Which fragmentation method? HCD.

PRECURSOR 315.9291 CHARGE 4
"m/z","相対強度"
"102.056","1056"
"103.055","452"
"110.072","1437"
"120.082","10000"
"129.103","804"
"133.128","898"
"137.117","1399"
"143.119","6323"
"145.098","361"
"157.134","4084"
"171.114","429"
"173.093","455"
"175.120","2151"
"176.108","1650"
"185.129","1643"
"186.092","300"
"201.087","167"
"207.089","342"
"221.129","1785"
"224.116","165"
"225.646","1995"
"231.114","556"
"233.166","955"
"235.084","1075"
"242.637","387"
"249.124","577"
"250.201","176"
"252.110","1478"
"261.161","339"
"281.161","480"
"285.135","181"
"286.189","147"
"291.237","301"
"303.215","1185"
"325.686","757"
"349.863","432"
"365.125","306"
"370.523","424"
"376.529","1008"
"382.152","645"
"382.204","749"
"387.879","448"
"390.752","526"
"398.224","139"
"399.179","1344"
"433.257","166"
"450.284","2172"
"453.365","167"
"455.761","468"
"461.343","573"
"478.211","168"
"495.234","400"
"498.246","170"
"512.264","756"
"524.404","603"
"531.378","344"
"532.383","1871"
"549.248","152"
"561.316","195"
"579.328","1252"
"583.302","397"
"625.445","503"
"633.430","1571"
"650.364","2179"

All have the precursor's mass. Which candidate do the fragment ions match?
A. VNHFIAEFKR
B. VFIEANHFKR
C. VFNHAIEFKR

A fits best. Count of matched b and y ions: 11 for A, 5 for B and 7 for C.

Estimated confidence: firm
Labelled peaks: y1 = 175.120, y2 = 303.215, y3 = 450.284, y3++ = 225.646, y4 = 579.328, y5 = 650.364, y5++ = 325.686, y7++ = 455.761, y8+++ = 349.863, y9+++ = 387.879, b4 = 498.246, y2-NH3 = 286.189, y3-NH3 = 433.257, y4-H2O = 561.316, y4-H2O++ = 281.161, internal NHF = 399.179, internal NHFI = 512.264, immonium E = 102.056, immonium H = 110.072, immonium F = 120.082